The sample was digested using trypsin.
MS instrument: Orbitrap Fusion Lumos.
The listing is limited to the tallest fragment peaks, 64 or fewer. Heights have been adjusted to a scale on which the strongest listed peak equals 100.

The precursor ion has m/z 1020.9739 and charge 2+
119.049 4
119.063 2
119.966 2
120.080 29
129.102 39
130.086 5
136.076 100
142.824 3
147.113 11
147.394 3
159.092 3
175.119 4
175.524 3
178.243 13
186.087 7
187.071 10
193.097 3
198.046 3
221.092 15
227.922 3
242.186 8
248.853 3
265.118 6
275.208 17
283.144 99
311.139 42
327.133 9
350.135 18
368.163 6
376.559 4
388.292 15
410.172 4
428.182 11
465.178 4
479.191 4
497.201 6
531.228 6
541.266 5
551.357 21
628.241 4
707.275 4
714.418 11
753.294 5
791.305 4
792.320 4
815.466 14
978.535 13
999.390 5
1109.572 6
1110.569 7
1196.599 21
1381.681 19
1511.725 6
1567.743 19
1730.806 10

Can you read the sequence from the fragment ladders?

The precursor at m/z 1020.9739 with charge 2+ has a neutral mass of 2039.933 Da.

The y ladder begins at 19.018 (water plus a proton) and is read from the C-terminus:
y1 147.113: +128.095 = K
y2 275.208: +128.095 = K
y3 388.292: +113.084 = L/I
y4 551.357: +163.065 = Y
y5 714.418: +163.061 = Y
y6 815.466: +101.048 = T
y7 978.535: +163.069 = Y
y8 1109.572: +131.037 = M
y9 1196.599: +87.027 = S
y11 1381.681: +185.082 = a gap that could be A + N, or G + Q
y? 1567.743: +186.062 = a gap that could be W, or A + D, or E + G
y? 1730.806: +163.063 = Y
From the final y ion to the full peptide (MH+): 310.13 = a gap that could be F + Y

Here is the b series, read from the N-terminus and starting from a proton (1.007):
b2 311.139: +310.132 = a gap that could be F + Y
b4 531.228: +220.089 = a gap that could be G + Y

Across the two ladders, b 531.228 to the complement of y 1567.743: 57.02 = G
Across the two ladders, b 531.228 to the complement of y 1381.681: 129.04 = E

Reading, N- to C-terminus: <310.132>YGE<185.082>SMYTYYLKK (unresolved stretches are given as masses). Any L could be I.

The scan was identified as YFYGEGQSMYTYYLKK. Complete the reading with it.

310.132: YF, 310.132 by calculation
185.082: GQ, 185.080 by calculation
The whole peptide comes to 2039.934 Da, against 2039.933 measured.

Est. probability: 99%
Annotated peaks: 120.080: imm. F; 129.102: y1-H2O; 130.086: y1-NH3; 136.076: imm. Y; 147.113: y1; 186.087: internal-GQ; 187.071: internal-GE; 193.097: internal-YG-CO; 221.092: internal-YG; 242.186: internal-LK; 265.118: internal-YT; 275.208: y2; 283.144: a2; 311.139: b2; 327.133: internal-YY; 350.135: internal-YGE; 368.163: internal-FYG; 388.292: y3; 410.172: internal-YTY-H2O; 428.182: internal-YTY; 497.201: internal-FYGE; 531.228: b4; 541.266: internal-TYYL; 551.357: y4; 714.418: y5; 815.466: y6; 978.535: y7; 1109.572: y8; 1110.569: y8 isotope; 1196.599: y9; 1381.681: y11; 1567.743: y13; 1730.806: y14